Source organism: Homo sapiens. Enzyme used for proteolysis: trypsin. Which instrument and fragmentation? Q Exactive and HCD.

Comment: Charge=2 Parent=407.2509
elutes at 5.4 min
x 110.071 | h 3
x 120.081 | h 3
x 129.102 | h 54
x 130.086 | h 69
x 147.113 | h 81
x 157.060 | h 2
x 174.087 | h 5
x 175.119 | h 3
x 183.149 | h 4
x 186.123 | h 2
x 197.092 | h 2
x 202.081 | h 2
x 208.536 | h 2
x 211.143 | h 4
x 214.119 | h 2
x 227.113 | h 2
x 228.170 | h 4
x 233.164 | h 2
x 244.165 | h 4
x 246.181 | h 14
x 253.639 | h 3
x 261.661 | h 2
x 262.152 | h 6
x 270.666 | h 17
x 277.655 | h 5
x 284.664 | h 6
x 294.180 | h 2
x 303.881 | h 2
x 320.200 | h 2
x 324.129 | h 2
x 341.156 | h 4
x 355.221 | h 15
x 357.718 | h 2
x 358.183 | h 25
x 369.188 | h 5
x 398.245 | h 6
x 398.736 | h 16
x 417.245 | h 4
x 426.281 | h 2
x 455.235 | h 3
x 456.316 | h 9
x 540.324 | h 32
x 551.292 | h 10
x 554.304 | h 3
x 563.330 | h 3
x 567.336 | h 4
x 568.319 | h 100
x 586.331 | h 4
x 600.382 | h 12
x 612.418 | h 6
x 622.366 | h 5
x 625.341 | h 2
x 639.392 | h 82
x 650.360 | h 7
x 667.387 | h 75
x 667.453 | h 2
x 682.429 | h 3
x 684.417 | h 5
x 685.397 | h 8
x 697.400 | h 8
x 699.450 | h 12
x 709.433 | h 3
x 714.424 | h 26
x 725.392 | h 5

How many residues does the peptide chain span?
Peptide length = 7 residues.

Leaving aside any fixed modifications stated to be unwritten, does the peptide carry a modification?
None.

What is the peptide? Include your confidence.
{"NSRPLVK": 0.99}

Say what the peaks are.
129.102,y1-H2O
130.086,y1-NH3
147.113,y1
174.087,a2
183.149,int. PL-CO
202.081,b2
211.143,int. PL
228.170,y2-H2O
246.181,y2
284.664,b5 2+
341.156,b3-NH3
358.183,b3
398.245,precursor-H2O 2+
398.736,precursor-NH3 2+
455.235,b4
456.316,y4
540.324,a5
551.292,b5-NH3
568.319,b5
612.418,y5
639.392,a6
650.360,b6-NH3
667.387,b6
682.429,y6-NH3
699.450,y6

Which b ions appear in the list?
b2, b3, b4, b5 and b6.

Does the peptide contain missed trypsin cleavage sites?
No missed sites.

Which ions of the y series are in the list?
y1, y2, y4, y5 and y6.